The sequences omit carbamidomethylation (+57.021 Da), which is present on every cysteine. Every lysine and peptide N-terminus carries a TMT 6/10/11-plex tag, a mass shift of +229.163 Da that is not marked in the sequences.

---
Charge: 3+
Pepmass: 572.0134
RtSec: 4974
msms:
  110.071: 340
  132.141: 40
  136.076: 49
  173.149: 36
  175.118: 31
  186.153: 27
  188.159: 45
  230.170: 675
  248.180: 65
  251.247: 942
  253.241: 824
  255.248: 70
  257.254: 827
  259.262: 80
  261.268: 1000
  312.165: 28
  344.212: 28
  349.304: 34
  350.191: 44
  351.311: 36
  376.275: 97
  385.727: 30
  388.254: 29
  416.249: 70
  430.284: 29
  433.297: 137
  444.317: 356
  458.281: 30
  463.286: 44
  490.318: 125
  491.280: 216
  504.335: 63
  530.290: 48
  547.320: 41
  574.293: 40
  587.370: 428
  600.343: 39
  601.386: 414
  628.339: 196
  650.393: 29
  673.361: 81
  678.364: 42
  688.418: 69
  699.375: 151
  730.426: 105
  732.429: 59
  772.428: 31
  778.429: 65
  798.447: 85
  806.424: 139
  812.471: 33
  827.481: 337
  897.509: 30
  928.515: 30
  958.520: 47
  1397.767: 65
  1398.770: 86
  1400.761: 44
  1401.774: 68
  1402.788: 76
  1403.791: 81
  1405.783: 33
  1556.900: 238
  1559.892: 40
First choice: WNKPEPAGK (0.90)
Modifications: only the fixed ones; Chemical formula: C71[13C]12H131N16[15N]3O19; Calculated mass: 1713.0182 Da; Mass error: +0.1 ppm; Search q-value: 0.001; Protein match: Glucose-6-phosphate 1-dehydrogenase (MGAL_10B052569, A0A8B6F177); Species: Mytilus galloprovincialis; Precursor neutral mass: 1713.018 Da; Residues the ladder does not order: none
Fragment ions: 230.170 [whole tag]; 376.275 [y1]; 388.254 [a1]; 416.249 [b1]; 433.297 [y2]; 504.335 [y3]; 530.290 [b2]; 601.386 [y4]; 730.426 [y5]; 827.481 [y6]
Probably co-isolated: NFHAVVQTPGGK [z=3] - 490.318 [y3]; 491.280 [b2]; 587.370 [y4]; 628.339 [b3]; 688.418 [y5]; 699.375 [b4]; 798.447 [b5]; 897.509 [b6]

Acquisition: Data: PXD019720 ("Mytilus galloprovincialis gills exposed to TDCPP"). The sample was obtained from Mytilus galloprovincialis. Experimental condition: run type: fraction series; material: gills; mixed conditions: control, solvent control (acetone) and TDCPP 10 µg/L at 7 and 28 days; extract: high pH reversed-phase peptide fraction; fraction: fraction 7. The digestion used trypsin. The mass spectrometer used for acquisition was LTQ Orbitrap Elite.